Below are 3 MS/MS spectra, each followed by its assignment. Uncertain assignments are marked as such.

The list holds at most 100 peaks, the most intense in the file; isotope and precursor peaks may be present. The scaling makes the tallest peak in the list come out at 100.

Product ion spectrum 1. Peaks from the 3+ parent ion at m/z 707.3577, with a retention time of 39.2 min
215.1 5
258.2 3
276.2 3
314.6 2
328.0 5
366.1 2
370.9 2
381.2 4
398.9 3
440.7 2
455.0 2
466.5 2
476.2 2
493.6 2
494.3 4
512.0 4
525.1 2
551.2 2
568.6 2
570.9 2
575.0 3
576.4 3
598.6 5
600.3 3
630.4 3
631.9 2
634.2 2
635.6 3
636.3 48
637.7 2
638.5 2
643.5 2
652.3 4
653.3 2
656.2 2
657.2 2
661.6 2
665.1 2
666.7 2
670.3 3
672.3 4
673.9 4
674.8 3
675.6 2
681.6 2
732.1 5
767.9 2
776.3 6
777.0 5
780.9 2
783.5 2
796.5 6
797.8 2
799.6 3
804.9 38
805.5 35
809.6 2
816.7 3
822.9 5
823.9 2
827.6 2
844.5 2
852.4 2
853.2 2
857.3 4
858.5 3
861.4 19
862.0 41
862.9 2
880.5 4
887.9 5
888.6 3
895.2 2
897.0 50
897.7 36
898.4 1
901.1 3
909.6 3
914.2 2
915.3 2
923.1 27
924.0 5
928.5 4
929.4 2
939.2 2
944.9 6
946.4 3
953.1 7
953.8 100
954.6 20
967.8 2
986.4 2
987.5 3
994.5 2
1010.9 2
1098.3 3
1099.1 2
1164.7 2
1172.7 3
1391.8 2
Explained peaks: b2+ (215.1); y2-H2O+ (258.2); y2+ (276.2); y17+++ (636.3); b13++ (661.6); y5+ (670.3); y13++ (776.3); y14++ (804.9); b15++ (822.9); y15++ (861.4); y16++ (897.0); b17++ (923.1); y17++ (953.8); b18++ (987.5)
ID: TLLALGC[Carbamidomethyl]HVGIADEH[Carbamidomethyl]AEEK
Probability correct: 85%
Lower-ranked matches: none
Modified residues: carbamidomethylation on C7 and carbamidomethylation on H15
Explained intensity: 47%

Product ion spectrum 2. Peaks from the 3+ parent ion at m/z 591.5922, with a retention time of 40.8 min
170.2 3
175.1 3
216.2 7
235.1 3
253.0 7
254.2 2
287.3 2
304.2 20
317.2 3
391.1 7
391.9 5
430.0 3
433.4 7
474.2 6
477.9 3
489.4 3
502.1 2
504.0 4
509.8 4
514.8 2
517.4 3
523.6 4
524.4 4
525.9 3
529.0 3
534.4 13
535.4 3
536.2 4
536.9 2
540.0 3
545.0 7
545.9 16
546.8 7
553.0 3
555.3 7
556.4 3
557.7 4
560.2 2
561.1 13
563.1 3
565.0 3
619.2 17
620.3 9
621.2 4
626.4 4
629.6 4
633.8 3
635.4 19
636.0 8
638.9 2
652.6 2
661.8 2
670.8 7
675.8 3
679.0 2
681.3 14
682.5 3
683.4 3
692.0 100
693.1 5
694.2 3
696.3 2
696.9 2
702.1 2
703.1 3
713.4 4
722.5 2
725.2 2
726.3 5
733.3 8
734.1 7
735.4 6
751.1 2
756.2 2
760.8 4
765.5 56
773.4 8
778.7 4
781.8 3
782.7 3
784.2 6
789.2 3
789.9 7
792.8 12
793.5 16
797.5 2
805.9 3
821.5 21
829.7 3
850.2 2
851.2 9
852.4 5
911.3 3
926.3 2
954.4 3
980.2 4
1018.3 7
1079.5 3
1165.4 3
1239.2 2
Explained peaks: y1+ (175.1); a1+ (216.2); y2+ (304.2); b2+ (391.1); y3+ (433.4); y4+ or y8++ (534.4); b4+ (619.2); y10++ (635.4); y5+ (681.3); y11++ (692.0); y12++ (765.5); y7+ (911.3)
ID: [Carbamidomethyl]-WM[Oxidation]IDSRDDFTEER
Probability correct: 90%
Lower-ranked matches: none
Modified residues: carbamidomethylation on the N-terminus and oxidation on M2
Explained intensity: 40%

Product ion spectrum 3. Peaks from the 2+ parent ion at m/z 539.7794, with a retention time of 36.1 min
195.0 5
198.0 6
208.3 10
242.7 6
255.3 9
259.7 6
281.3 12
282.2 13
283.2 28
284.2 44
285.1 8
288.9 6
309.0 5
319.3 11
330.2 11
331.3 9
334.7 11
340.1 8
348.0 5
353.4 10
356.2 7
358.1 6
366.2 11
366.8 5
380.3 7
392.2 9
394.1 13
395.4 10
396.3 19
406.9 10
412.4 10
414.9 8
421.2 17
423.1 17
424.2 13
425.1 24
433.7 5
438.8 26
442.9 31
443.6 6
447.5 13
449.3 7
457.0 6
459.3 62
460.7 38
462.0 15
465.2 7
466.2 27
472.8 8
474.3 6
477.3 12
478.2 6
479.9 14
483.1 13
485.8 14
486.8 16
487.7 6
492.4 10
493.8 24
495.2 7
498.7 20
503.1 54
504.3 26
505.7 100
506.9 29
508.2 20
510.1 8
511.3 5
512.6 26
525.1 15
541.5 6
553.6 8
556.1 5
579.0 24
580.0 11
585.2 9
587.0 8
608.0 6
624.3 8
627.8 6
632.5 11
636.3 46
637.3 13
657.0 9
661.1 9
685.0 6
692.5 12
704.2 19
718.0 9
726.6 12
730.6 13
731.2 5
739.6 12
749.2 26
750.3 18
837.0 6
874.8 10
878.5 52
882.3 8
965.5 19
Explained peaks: b3+ (330.2); y3+ (466.2); b5+ (556.1); y5+ (636.3); y5+ isotope (637.3); y6+ (749.2); y7+ (878.5); y8+ (965.5)
ID: ISELLGM[Oxidation]D[Carbamidomethyl]K
Probability correct: 65%
Lower-ranked matches: none

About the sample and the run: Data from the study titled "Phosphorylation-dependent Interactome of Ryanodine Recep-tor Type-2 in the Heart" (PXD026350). Taxonomy: Mus musculus. The study maps proteins that bind the cardiac ryanodine receptor RyR2 in mouse ventricles and asks how phosphorylation at serine 2814 changes these interactions. Wild-type ventricular lysates were pulled down with anti-RyR2 antibody, IgG isotype control or beads only. Parallel anti-RyR2 pull-downs were done from wild-type, S2814A (non-phosphorylatable) and S2814D (phosphomimetic) knock-in mice. Conditions of this sample: material: heart ventricle lysate. The proteins were cleaved with trypsin. The spectra come from LTQ Orbitrap Discovery, and fragmentation was by CID. The fragment scans are low resolution (about ±0.5 m/z).